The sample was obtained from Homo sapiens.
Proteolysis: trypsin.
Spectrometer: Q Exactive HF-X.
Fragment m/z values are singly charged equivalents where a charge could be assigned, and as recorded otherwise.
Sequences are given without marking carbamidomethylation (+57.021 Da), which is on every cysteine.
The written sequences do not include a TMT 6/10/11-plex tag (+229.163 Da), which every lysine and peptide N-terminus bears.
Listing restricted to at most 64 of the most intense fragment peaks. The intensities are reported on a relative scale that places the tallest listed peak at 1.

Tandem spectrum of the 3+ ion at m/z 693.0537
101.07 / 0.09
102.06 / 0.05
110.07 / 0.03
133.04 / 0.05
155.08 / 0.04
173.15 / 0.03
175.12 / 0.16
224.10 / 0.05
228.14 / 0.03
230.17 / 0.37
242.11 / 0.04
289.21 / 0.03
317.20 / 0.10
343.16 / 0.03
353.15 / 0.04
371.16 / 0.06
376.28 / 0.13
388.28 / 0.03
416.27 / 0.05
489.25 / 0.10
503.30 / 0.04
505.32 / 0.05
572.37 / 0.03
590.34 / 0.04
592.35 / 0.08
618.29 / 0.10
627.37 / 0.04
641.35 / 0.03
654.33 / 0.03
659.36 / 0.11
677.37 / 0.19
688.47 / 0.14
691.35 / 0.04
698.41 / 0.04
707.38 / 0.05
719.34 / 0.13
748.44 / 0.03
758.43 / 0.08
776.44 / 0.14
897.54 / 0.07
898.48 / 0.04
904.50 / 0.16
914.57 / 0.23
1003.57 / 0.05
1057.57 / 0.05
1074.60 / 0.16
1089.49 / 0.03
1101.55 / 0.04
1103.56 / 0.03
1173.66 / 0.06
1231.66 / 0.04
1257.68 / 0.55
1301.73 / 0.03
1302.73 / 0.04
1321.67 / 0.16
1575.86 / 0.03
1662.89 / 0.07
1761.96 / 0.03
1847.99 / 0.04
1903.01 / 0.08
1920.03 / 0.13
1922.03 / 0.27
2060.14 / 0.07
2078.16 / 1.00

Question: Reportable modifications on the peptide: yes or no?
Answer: No, nothing to report.

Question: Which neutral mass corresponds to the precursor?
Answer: Take the m/z, subtract 1.00728, multiply what remains by 3, and you get 2076.139 Da.

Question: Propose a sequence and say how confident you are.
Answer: SVSSSVQVCPEVGKR (0.99)

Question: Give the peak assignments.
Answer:
101.07,Imm-Q
102.06,Imm-E
133.04,Imm-C(cam)
175.12,y1
230.17,tag ion
289.21,a1
317.20,b1
388.28,a2
416.27,b2
503.30,b3
572.37,y3-NH3
590.34,b4
659.36,b5-H2O
677.37,b5
688.47,y4
748.44,a6
758.43,b6-H2O
776.44,b6
897.54,y6-NH3
904.50,b7
914.57,y6
1003.57,b8
1057.57,y7-NH3
1074.60,y7
1173.66,y8
1301.73,y9
1302.73,y9 13C

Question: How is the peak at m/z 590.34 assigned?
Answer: m/z 590.34 is identified as b4, representing the first 4 residues (SVSS), charge 1+.

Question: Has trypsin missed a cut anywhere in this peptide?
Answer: 1 left uncut: after K14.